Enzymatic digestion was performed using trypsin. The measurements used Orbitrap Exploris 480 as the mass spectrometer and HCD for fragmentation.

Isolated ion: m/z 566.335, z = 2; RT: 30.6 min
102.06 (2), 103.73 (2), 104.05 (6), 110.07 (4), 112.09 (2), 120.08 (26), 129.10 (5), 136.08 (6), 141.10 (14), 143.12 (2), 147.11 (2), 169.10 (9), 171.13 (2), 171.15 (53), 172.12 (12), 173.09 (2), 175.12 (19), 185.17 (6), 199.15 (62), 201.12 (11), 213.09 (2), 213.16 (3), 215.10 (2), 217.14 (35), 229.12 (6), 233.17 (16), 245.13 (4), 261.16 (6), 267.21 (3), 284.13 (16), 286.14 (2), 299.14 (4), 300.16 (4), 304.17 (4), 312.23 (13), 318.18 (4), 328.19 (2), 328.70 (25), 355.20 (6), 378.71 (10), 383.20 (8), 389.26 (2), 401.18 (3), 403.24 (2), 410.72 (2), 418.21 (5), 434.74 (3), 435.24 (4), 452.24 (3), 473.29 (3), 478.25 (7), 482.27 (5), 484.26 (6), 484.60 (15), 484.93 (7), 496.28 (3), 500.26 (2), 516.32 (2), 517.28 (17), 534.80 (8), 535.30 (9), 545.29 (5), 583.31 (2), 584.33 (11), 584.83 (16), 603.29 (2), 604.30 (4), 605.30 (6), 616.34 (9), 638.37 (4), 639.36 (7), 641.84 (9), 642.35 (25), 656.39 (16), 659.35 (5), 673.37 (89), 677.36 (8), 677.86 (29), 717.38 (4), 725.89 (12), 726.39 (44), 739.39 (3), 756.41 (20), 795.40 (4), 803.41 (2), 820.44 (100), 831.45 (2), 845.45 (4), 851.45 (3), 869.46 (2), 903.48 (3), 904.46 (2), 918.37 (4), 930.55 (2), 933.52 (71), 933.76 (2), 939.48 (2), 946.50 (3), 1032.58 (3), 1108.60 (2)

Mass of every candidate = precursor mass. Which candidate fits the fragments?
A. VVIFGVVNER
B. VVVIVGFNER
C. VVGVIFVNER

Chosen: A (VVIFGVVNER). For the b and y ions, the match counts are 13 for A, 6 for B and 7 for C.

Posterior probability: 0.99
Annotation: 102.06 imm. E, 112.09 imm. R-NH3, 120.08 imm. F, 171.15 a(2), 175.12 y(1), 185.17 int VI-CO, 199.15 b(2), 213.16 int VI, 233.17 int IF-CO, 261.16 int IF, 304.17 y(2), 312.23 b(3), 318.18 int IFG, 401.18 y(3)-NH3, 403.24 int FGVV, 410.72 y(7)++, 418.21 y(3), 516.32 b(5), 517.28 y(4), 616.34 y(5), 673.37 y(6), 803.41 y(7)-NH3, 820.44 y(7), 933.52 y(8), 1032.58 y(9)
Probable second peptide in the scan: DIFPADLGQR (2+), giving 229.12 b(2), 473.29 y(4), 659.35 y(6), 756.41 y(7), 903.48 y(8)